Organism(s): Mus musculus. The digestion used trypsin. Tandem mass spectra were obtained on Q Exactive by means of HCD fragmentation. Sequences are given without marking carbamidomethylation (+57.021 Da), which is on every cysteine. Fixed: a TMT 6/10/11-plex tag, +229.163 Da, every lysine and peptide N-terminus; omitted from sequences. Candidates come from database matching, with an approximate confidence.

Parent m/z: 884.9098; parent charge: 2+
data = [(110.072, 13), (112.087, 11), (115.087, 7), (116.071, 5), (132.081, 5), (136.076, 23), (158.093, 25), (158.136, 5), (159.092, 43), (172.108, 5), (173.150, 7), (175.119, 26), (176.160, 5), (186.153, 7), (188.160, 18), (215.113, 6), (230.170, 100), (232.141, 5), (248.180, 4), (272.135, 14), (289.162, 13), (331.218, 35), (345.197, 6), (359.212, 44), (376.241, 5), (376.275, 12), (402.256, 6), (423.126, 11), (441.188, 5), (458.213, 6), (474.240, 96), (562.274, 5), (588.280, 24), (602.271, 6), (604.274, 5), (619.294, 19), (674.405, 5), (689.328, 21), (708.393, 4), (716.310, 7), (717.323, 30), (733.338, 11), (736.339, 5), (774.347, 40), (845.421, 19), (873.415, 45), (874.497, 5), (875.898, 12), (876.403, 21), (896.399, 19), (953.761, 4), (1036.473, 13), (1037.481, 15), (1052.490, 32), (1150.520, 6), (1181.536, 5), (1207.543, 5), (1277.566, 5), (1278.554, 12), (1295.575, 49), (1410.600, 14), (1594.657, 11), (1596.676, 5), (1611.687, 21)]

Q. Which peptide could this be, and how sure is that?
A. EDNEGVYNGSWGGR - firm

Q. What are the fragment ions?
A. 175.119 [y1 +R], 232.141 [y2 +G], 289.162 [y3 +G], 562.274 [y5 +SW], 619.294 [y6 +G], 733.338 [y7 +N], 896.399 [y8 +Y], 1052.490 [y10 +GV], 1181.536 [y11 +E], 1295.575 [y12 +N], 1410.600 [y13 +D], 359.212 [b1 +E], 474.240 [b2 +D], 588.280 [b3 +N], 717.323 [b4 +E], 774.347 [b5 +G], 873.415 [b6 +V], 1036.473 [b7 +Y], 1150.520 [b8 +N], 1207.543 [b9 +G], 158.093 [y1-17], 215.113 [y2-17], 272.135 [y3-17], 458.213 [y4-17], 602.271 [y6-17], 716.310 [y7-17], 1278.554 [y12-17], 331.218 [a1], 689.328 [a4], 845.421 [a6], 875.898 [precursor-18^2], 112.087 [imm. R-17], 136.076 [imm. Y], 159.092 [imm. W], 230.170 [tag ion], 876.403 [precursor-18^2 13C], 1037.481 [b7 13C]

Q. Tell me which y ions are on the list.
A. y1, y2, y3, y5, y6, y7, y8, y10, y11, y12 and y13.

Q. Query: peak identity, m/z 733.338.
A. Identity of m/z 733.338: y7 - the last 7 residues (NGSWGGR), charge 1+.

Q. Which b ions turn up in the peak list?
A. b1, b2, b3, b4, b5, b6, b7, b8 and b9.